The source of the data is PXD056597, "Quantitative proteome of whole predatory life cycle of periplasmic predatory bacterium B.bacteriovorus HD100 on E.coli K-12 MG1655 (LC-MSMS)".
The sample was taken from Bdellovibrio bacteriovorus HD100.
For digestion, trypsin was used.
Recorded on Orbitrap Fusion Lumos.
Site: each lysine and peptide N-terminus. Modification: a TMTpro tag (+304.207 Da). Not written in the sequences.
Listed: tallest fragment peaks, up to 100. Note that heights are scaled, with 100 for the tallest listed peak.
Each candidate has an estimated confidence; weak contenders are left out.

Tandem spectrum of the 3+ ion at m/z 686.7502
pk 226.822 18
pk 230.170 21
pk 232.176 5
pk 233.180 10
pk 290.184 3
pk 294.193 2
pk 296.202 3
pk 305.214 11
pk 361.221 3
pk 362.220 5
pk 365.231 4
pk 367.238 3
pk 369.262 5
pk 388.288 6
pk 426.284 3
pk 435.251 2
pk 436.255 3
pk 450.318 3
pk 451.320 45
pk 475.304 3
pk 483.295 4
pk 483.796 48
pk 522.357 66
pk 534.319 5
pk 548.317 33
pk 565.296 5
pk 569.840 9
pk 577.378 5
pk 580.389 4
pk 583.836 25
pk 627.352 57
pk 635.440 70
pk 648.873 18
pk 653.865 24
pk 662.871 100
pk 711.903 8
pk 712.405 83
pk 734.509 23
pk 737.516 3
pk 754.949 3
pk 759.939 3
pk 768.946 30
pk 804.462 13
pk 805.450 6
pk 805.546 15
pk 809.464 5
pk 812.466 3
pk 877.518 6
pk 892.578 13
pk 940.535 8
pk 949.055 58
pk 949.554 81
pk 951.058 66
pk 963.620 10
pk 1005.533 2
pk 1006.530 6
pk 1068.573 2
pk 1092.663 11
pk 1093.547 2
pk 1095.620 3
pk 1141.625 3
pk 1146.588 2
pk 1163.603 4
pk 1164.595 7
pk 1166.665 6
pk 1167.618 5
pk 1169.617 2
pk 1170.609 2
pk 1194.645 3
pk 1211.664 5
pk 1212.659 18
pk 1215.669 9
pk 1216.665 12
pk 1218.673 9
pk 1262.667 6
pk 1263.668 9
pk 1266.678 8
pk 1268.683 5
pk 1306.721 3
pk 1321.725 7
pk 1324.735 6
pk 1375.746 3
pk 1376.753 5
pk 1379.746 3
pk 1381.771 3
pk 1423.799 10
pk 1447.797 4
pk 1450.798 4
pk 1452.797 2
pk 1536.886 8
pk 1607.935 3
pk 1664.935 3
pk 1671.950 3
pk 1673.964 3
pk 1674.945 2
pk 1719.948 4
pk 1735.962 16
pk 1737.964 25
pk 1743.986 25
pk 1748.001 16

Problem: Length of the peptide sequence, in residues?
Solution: 11 amino acid residues.

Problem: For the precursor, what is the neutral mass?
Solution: 2057.229 Da, where the mass equals 3 times (m/z − 1.00728).

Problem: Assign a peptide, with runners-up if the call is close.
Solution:
1. KNDEASAVLAK (prob. 0.99)

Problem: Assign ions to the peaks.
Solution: 451.320 y1 | 522.357 y2 | 635.440 y3 | 734.509 y4 | 805.546 y5 | 892.578 y6 | 963.620 y7 | 1092.663 y8 | 1321.725 y10 | 737.516 b1 | 369.262 b1²⁺ | 426.284 b2²⁺ | 483.796 b3²⁺ | 1095.620 b4 | 548.317 b4²⁺ | 1166.665 b5 | 583.836 b5²⁺ | 627.352 b6²⁺ | 1324.735 b7 | 662.871 b7²⁺ | 1423.799 b8 | 712.405 b8²⁺ | 1536.886 b9 | 768.946 b9²⁺ | 1607.935 b10 | 804.462 b10²⁺ | 949.554 b3-NH3 | 1306.721 b7-H2O | 653.865 b7-H2O²⁺ | 759.939 b9-H2O²⁺ | 305.214 cleaved tag

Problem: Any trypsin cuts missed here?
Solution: 1, located after K1.

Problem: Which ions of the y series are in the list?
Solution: y1, y2, y3, y4, y5, y6, y7, y8 and y10.